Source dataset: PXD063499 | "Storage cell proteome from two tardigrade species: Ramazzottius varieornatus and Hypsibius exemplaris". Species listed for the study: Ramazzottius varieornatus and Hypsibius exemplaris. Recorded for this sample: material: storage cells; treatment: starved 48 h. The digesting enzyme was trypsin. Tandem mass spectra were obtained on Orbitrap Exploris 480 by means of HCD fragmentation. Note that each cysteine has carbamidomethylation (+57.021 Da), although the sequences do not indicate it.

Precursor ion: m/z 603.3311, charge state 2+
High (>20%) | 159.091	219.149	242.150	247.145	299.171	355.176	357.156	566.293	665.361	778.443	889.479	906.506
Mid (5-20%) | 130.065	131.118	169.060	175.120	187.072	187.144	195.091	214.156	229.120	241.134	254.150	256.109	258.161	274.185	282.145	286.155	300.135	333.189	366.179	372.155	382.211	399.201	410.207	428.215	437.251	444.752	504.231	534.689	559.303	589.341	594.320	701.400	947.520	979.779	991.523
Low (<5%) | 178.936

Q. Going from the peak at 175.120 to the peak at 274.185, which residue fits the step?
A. The observed gap, 99.065, agrees with the residue mass of valine (V), 99.068.

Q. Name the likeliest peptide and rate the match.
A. {"EGLQIVEYVR": "99%"}

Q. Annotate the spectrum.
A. 175.120 = y1; 274.185 = y2; 437.251 = y3; 566.293 = y4; 665.361 = y5; 333.189 = y5++; 778.443 = y6; 906.506 = y7; 187.072 = b2; 428.215 = b4; 889.479 = y7-NH3; 444.752 = y7-H2O++; 169.060 = b2-H2O; 282.145 = b3-H2O; 410.207 = b4-H2O; 594.320 = parent-H2O++; 214.156 = int(LQ-CO); 229.120 = int(VE); 242.150 = int(LQ); 299.171 = int(GLQ)

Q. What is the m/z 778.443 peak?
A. The ion at m/z 778.443 is y6, corresponding to the last 6 residues (IVEYVR), charge 1+.

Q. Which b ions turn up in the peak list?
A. b2 and b4.

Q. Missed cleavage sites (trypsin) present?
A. Count: 0.